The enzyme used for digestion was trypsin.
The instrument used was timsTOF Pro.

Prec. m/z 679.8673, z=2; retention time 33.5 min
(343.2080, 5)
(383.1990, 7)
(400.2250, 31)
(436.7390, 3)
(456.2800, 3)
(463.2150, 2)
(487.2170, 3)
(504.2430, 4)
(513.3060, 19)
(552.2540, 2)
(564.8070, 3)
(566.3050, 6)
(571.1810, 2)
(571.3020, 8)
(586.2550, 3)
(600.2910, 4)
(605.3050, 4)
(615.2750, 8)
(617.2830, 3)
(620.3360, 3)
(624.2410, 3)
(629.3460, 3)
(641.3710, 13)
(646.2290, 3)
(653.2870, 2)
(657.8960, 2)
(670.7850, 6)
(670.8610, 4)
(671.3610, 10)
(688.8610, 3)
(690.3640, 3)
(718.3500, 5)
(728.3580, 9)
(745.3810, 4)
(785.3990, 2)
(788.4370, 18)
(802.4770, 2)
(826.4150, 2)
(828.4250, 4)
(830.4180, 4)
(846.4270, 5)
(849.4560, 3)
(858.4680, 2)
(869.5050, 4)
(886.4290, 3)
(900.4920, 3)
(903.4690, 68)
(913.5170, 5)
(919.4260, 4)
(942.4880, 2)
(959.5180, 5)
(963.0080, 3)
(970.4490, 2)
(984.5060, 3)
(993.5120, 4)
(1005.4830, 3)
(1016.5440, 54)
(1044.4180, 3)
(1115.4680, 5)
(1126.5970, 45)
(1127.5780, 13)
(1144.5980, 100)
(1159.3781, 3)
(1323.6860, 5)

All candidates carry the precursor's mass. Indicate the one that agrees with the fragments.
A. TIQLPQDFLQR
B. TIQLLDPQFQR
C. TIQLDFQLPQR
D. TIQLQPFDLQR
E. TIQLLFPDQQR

C (TIQLDFQLPQR). Count of matched b and y ions: 5 for A, 5 for B, 12 for C, 5 for D and 5 for E.

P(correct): 0.99
Fragment assignments: 383.1990 = y3-17 | 400.2250 = y3 | 456.2800 = b4 | 504.2430 = int QLDF | 513.3060 = y4 | 571.3020 = b5 | 620.3360 = y10-18^2 | 629.3460 = y10^2 | 641.3710 = y5 | 670.8610 = parent-18^2 | 671.3610 = parent-17^2 | 788.4370 = y6 | 828.4250 = b7-18 | 846.4270 = b7 | 886.4290 = y7-17 | 903.4690 = y7 | 942.4880 = b8-17 | 959.5180 = b8 | 1016.5440 = y8 | 1126.5970 = y9-18 | 1127.5780 = y9-17 | 1144.5980 = y9